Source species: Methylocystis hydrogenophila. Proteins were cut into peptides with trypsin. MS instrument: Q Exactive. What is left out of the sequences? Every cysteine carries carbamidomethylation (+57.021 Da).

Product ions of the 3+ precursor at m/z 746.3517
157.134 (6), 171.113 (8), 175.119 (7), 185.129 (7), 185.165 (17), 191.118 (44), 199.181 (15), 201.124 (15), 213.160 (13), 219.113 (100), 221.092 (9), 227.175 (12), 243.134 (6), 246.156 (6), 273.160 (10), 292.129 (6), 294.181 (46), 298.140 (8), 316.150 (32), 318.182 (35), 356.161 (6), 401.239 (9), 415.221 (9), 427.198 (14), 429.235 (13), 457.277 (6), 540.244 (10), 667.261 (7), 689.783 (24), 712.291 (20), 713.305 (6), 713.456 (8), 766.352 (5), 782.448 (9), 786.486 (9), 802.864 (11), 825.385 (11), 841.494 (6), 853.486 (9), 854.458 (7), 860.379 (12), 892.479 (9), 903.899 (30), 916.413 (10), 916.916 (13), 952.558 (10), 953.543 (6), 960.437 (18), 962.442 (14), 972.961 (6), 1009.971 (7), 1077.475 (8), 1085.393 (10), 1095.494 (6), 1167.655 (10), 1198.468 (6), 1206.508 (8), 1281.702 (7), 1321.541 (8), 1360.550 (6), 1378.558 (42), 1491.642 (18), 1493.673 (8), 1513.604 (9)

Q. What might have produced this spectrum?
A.
1. FAVLSDILGDEDHLGDMDFK: very strong

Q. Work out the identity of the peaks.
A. {"internal AV": 171.11, "internal VL-CO": 185.17, "a2": 191.12, "internal IL-CO": 199.18, "internal LS": 201.12, "internal VL": 213.16, "b2": 219.11, "internal IL": 227.18, "y2": 294.18, "internal LSD-H2O": 298.14, "internal LSD": 316.15, "b3": 318.18, "internal VLSD": 415.22, "internal LSDI": 429.24, "y4": 540.24, "y12²⁺": 689.78, "y6": 712.29, "y14²⁺": 802.86, "y7": 825.39, "y15²⁺": 860.38, "y16²⁺": 903.90, "y17²⁺": 960.44, "y8": 962.44, "y18²⁺": 1009.97, "y9": 1077.48, "y10": 1206.51, "y11": 1321.54, "y12-H2O": 1360.55, "y12": 1378.56, "y13": 1491.64}

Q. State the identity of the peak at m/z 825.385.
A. The signal at m/z 825.385 is annotated y7: the last 7 residues (LGDMDFK), charge 1+.

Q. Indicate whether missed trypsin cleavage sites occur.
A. No missed cleavages.